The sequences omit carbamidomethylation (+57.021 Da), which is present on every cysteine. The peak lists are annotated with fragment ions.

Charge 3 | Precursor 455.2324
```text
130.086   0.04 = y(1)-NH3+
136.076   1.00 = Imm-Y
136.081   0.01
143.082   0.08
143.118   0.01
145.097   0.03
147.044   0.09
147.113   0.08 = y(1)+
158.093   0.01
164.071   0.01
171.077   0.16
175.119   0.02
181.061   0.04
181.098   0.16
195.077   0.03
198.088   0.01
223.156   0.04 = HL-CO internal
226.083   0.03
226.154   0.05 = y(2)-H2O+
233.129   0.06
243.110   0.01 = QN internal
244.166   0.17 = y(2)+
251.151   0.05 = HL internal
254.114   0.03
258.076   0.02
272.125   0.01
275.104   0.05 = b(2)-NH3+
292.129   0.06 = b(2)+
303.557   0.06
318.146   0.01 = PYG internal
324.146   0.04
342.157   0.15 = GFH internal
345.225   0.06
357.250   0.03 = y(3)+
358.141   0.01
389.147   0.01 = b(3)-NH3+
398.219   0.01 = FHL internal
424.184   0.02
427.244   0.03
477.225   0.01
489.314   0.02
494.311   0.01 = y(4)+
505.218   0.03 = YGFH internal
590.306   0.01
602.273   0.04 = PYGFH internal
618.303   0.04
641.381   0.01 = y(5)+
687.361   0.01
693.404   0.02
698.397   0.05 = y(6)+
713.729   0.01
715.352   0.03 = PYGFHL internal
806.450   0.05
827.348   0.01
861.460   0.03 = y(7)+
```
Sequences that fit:
1. YQNPYGFHLPK 0.99
Modified residues: none
Calculated mass: 1362.6721 Da
Explained intensity: 62%
From protein: Matrix metallopeptidase 20 (MMP20, F7BFH0)
Organism: Equus caballus
Neutral mass: 1362.675 Da

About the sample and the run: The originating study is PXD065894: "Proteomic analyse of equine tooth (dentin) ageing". Material from Equus caballus was analysed. Experimental condition: material: dentin. Proteins were cut into peptides with trypsin. MS instrument: Q Exactive HF.